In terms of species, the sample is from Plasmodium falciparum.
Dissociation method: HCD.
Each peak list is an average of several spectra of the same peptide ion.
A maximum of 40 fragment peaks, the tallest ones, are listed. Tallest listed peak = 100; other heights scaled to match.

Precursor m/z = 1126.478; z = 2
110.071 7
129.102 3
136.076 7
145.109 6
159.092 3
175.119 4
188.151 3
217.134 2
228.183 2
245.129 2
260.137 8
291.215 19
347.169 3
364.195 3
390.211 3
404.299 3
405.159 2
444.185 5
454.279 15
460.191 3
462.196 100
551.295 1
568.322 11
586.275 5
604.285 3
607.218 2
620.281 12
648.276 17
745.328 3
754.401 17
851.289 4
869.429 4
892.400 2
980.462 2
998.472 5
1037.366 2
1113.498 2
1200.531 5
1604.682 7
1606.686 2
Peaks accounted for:
291.215: y1
454.279: y2
568.322: y3
754.401: y4
869.429: y5
998.472: y6
1113.498: y7
1200.531: y8
1604.682: y11
260.137: b1
347.169: b2
462.196: b3
648.276: b4
745.328: b5
892.400: b6
551.295: y3-NH3
980.462: y6-H2O
444.185: b3-H2O
620.281: a4
217.134: int. PF-CO
245.129: int. PF
405.159: int. PFC[Carbamidomethyl]
607.218: int. PFC[Carbamidomethyl]SD
136.076: Y immonium
159.092: W immonium
145.109: cleaved tag
Sequence: [iTRAQ4plex]-DSDWPFC[Carbamidomethyl]SDEDWNYK[iTRAQ4plex]
Estimated confidence: 99%
Not ruled out: n/a
Chemical formula: C95[13C]6H134N22[15N]2O33S
Theoretical neutral mass: 2250.9408 Da
Explained intensity: 85%
Residues whose order the peaks leave open: none